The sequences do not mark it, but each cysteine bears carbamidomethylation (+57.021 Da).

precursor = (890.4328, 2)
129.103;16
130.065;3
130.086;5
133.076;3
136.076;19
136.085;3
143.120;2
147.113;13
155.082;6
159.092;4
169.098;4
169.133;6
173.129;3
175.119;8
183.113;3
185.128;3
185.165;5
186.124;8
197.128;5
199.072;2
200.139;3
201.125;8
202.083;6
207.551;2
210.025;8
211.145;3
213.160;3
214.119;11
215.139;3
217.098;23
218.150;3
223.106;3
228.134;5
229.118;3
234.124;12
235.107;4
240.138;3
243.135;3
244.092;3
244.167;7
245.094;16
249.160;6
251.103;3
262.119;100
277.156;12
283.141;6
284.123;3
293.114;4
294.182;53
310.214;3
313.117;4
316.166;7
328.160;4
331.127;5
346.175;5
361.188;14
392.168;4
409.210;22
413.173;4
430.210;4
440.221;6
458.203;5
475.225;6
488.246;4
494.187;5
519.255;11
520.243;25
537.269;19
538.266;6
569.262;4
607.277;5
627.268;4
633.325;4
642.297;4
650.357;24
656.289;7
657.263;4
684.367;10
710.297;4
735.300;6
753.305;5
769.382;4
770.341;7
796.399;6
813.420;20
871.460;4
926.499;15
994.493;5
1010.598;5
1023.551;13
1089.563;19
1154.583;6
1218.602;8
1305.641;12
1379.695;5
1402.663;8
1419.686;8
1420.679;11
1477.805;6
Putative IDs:
  FNVNSEYLYIQN[+0.9840]FK (0.99)
Mods: deamidation on N12 | Formula: C84H118N18O25 | Theoretical neutral mass: 1778.8516 Da | Bonds covered: 12 of 13 | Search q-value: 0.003 | Protein: End binding 1 protein (FUG_LOCUS103818, A0A1B0P444) | Position in protein: 50-63 | Protein's organism: Gibberella zeae | Observed mass: 1778.851 Da
Annotation:
129.103  y1-H2O
130.086  y1-NH3
136.076  imm Y
147.113  y1
186.124  internal NV-CO
202.083  internal NS
214.119  internal NV
234.124  a2
244.092  internal QN[+0.9840]
245.094  b2-NH3
262.119  b2
277.156  y2-NH3
293.114  internal EY
294.182  y2
313.117  internal NSE-H2O
328.160  internal NVN
331.127  internal NSE
361.188  b3
409.210  y3
440.221  internal YLY
458.203  b4-NH3
475.225  b4
494.187  internal NSEY
519.255  y4-H2O
520.243  y4-NH3
537.269  y4
569.262  internal EYLY
633.325  y5-NH3
650.357  y5
796.399  y6-NH3
813.420  y6
926.499  y7
1089.563  y8
1218.602  y9
1305.641  y10
1402.663  y11-NH3
1419.686  y11
1420.679  y11 iso1

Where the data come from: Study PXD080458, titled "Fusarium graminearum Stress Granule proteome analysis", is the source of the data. In terms of species, the sample is from Fusarium graminearum. The sample: extract: stress granule-enriched fraction. The digestion used trypsin. What were the spectra measured on? Q Exactive.